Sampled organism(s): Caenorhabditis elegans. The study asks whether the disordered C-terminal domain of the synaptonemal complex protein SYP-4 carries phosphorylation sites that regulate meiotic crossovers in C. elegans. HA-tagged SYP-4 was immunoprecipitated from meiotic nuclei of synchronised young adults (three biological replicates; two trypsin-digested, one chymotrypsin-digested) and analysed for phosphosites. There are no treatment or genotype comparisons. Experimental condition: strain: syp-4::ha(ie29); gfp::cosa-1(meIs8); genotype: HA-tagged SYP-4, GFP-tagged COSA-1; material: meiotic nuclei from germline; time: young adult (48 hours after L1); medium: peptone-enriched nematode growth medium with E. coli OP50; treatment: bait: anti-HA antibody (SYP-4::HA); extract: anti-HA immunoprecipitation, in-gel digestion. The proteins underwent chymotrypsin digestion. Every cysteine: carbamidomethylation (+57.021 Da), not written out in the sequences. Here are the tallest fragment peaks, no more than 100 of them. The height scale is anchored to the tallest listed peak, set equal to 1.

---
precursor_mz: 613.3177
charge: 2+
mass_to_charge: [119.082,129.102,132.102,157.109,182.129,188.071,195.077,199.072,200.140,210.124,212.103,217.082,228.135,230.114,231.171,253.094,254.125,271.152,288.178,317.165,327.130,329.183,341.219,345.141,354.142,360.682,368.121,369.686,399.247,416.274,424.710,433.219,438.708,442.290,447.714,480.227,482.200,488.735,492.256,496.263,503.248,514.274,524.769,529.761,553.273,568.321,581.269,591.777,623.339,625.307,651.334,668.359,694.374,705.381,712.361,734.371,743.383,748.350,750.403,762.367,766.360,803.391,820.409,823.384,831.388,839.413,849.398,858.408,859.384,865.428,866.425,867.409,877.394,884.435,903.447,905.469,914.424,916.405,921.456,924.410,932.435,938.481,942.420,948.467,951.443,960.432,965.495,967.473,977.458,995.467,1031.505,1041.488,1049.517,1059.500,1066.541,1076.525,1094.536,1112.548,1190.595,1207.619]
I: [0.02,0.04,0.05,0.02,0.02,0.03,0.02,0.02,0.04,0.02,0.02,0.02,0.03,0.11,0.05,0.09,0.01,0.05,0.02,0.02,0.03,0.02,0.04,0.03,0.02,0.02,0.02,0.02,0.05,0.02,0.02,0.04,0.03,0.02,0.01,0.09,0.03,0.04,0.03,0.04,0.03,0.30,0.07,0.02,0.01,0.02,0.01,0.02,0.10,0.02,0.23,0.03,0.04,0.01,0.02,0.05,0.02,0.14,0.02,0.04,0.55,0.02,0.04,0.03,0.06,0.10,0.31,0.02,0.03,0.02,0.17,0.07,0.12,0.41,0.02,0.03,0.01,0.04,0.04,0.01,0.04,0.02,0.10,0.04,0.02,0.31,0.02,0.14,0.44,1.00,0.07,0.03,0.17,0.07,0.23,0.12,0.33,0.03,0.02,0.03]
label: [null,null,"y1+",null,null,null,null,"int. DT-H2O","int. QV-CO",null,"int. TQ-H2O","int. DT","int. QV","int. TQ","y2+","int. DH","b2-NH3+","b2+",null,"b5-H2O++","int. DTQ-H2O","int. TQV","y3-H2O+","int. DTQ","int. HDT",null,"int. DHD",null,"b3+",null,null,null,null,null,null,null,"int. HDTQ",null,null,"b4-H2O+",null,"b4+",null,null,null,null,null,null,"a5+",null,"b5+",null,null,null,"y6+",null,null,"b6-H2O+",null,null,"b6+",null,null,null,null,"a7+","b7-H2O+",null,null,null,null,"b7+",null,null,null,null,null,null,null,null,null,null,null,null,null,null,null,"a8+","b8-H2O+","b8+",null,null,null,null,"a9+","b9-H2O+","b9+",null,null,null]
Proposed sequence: RNKDHDTQVL
Reliability: 99%
Modifications: none
Formula: C50H84N18O18
Share of listed intensity explained: 62%
Bonds covered: 8 of 9
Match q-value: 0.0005
Protein: L-type lectin-like domain-containing protein (ile-2, Q22170)
Organism: Caenorhabditis elegans
Precursor neutral mass: 1224.621 Da
Order taken from the database: R1-N2